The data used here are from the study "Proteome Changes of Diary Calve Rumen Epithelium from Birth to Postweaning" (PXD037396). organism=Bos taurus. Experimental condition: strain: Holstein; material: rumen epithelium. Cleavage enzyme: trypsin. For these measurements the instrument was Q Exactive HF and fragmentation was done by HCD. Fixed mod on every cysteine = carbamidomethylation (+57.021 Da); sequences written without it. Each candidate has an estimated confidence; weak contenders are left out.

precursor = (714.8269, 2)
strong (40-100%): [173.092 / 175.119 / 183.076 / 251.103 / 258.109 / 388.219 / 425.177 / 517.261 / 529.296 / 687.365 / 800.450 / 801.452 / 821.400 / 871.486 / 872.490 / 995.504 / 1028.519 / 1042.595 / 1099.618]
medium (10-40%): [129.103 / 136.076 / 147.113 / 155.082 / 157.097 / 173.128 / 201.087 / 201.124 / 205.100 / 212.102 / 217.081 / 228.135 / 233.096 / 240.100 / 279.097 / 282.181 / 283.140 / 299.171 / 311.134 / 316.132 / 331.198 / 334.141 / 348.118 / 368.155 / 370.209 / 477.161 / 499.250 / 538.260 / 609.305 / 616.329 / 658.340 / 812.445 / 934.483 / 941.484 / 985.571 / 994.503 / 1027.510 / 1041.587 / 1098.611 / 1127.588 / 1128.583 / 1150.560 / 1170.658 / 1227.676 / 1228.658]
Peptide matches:
1) DYSEIYEPEGVK, probability 0.99
Mods: none
Molecular formula: C64H93N13O24
Explained intensity: 18%
Organism: Bos taurus
What each peak is: y(1)-H2O+ = 129.10, imm. Y = 136.08, y(1)+ = 147.11, a(2)+ = 251.10, b(2)+ = 279.10, b(3)-H2O+ = 348.12, b(4)-H2O+ = 477.16, y(5)+ = 529.30, y(6)+ = 658.34, y(7)+ = 821.40, y(8)+ = 934.48, y(10)+ = 1150.56
Further peaks fit a co-eluting peptide: EAGAGGLAIAVEGPSK (2+, m/z 713.88): b(2)+ = 201.09, b(3)+ = 258.11, y(3)+ = 331.20, y(4)+ = 388.22, y(5)+ = 517.26, y(6)+ = 616.33, y(7)+ = 687.37, y(8)+ = 800.45, y(9)+ = 871.49, y(11)+ = 1041.59, y(12)+ = 1098.61